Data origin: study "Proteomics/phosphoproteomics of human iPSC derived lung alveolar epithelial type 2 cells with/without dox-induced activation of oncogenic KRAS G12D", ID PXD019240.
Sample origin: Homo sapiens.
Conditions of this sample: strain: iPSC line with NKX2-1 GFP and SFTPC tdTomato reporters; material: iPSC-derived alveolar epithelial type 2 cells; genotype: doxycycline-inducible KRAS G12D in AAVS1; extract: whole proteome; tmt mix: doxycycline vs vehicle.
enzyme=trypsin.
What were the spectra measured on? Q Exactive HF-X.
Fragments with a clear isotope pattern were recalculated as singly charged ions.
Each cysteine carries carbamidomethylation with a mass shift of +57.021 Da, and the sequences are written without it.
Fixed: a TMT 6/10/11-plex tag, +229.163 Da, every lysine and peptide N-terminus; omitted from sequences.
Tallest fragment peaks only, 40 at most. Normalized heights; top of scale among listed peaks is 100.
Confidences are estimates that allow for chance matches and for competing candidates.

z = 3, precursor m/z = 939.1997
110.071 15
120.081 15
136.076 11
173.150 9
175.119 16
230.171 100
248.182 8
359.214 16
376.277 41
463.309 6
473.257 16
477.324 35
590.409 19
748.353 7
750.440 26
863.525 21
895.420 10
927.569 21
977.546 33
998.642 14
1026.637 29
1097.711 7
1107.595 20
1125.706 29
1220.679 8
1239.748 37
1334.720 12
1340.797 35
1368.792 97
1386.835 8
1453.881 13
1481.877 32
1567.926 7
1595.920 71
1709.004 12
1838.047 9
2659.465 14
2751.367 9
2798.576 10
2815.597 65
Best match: ENPKVVNEINIEDLCLTK
Chance of being right: 0.99
PTMs: only the fixed ones | Formula: C115[13C]12H214N27[15N]3O38S | Mass error: +0.1 ppm | Explained intensity: 82% | Cleavages seen: 16 of 17 | Protein: CDGSH iron-sulfur domain-containing protein 2 (CISD2, Q8N5K1) | Taxon: Homo sapiens | Measured neutral mass: 2814.577 Da | Residues whose order the peaks leave open: P3-K4
Assignments: tag ion 230.171 | b8 1368.792 | b10 1595.920 | parent 2815.597 | y1 376.277 | b7 1239.748 | a8 1340.797 | y2 477.324 | b9 1481.877 | b6 1125.706 | b5 1026.637 | y4 750.440 | b4 927.569 | y5 863.525 | y7 1107.595 | y3 590.409 | b1 359.214 | b2 473.257 | a5 998.642 | a9 1453.881 | b11 1709.004 | y9 1334.720 | b12 1838.047 | y8 1220.679 | a6 1097.711 | a10 1567.926